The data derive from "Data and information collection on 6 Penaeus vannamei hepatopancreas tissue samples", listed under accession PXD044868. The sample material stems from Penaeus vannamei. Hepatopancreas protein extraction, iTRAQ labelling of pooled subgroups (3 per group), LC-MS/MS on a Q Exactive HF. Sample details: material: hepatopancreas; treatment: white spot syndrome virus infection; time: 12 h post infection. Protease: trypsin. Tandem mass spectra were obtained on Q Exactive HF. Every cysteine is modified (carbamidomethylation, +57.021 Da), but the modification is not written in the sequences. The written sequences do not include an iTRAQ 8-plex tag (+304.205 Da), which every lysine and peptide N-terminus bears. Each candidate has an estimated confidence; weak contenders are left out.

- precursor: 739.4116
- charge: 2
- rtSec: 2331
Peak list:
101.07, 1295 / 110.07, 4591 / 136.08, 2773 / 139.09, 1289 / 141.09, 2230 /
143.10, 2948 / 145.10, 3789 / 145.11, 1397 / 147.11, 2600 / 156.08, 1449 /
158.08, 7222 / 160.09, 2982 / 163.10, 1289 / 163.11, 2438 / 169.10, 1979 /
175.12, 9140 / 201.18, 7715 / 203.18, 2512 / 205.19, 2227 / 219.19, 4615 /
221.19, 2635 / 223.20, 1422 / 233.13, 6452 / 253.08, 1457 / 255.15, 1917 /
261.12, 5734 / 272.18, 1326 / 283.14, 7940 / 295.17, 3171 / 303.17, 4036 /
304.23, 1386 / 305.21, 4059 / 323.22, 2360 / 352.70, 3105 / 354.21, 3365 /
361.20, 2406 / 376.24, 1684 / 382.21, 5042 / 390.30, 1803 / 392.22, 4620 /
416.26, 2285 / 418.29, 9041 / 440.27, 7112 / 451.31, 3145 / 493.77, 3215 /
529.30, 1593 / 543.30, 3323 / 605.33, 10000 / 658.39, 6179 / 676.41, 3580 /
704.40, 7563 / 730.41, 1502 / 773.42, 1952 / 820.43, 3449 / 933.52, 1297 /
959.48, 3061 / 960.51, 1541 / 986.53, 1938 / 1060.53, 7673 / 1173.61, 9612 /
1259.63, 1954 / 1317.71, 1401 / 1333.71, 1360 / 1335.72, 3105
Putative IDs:
* LTGEDIEQLR 0.99
Mods: only the fixed ones | Elemental formula: C56[13C]7H108N17[15N]O22 | Theoretical neutral mass: 1476.8091 Da | Precursor error: -0.3 ppm | Cleavages seen: 7 of 9 | Measured neutral mass: 1476.809 Da | Residues the ladder does not order: G3-E4, Q8-L9
Peak assignments: 101.07 is Imm-Q | 175.12 is y1 | 390.30 is a1 | 416.26 is y3 | 418.29 is b1 | 658.39 is y5 | 730.41 is prec-18^2+ | 773.42 is y6 | 820.43 is b5 | 933.52 is b6 | 959.48 is y8 | 1060.53 is y9